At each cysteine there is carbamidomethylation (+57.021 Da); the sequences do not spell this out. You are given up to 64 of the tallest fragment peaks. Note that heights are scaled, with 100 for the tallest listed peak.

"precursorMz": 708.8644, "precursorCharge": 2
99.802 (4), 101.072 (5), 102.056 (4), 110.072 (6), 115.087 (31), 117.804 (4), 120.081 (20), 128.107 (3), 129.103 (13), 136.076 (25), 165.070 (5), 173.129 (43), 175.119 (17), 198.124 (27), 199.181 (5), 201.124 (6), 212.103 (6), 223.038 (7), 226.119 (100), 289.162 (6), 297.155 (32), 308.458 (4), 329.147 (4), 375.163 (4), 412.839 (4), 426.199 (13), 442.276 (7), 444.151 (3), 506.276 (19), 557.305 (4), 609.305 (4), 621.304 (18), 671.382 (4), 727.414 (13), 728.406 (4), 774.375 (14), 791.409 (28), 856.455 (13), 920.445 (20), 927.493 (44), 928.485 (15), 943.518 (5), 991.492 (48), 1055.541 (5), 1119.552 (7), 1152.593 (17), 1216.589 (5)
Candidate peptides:
* TVPQAEGLDAM[Oxidation]LR | near certain
Mods: oxidation on M11
Elemental formula: C59H101N17O21S
Monoisotopic mass: 1415.7079 Da
Error: +4.5 ppm
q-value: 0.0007
Taxon: Sordaria macrospora
Neutral mass: 1415.714 Da
Ions assigned:
175.119,y1
506.276,y4
621.304,y5
791.409,y7
920.445,y8
991.492,y9
1119.552,y10
1216.589,y11
201.124,b2
442.276,y4-64
557.305,y5-64
727.414,y7-64
774.375,y7-17
856.455,y8-64
927.493,y9-64
173.129,a2
297.155,internal-PQA
329.147,internal-QAE
426.199,internal-PQAE
101.072,imm. Q
102.056,imm. E

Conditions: The sample analysed here came from Sordaria macrospora. Recorded for this sample: genotype: wild type; medium: SWG medium. Proteins were subjected to digestion with trypsin. Fragmentation by HCD; spectra measured on Q Exactive HF.